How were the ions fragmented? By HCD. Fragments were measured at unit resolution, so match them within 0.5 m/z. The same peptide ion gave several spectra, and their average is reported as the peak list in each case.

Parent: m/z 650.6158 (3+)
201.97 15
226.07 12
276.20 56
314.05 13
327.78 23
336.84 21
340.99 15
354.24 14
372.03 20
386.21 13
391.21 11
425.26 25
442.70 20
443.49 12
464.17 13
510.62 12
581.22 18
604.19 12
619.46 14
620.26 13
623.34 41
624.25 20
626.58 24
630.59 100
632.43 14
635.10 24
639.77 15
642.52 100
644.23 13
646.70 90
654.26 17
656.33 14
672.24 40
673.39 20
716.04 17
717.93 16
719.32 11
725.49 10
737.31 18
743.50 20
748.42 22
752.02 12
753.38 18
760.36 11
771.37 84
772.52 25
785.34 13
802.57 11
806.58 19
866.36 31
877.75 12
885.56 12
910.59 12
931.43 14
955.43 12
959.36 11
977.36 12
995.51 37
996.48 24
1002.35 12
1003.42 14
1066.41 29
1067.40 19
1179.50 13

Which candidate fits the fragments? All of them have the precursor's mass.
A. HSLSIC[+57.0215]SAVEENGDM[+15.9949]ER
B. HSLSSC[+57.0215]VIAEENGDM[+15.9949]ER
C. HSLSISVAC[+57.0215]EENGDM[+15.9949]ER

Result: B, HSLSSC[+57.0215]VIAEENGDM[+15.9949]ER.

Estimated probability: 99%
Assignments: 771.37 b7; 623.34 y5; 672.24 b6; 995.51 y8; 866.36 y7; 1066.41 y9; 425.26 b4; 772.52 b7 isotope; 996.48 y8 isotope; 336.84 b6 2+; 673.39 b6 isotope; 442.70 b8 2+; 624.25 y5 isotope; 1067.40 y9 isotope; 753.38 b7-H2O; 737.31 y6; 654.26 b6-H2O; 639.77 y11 2+; 386.21 b7 2+; 1179.50 y10; 955.43 b9; 719.32 y6-H2O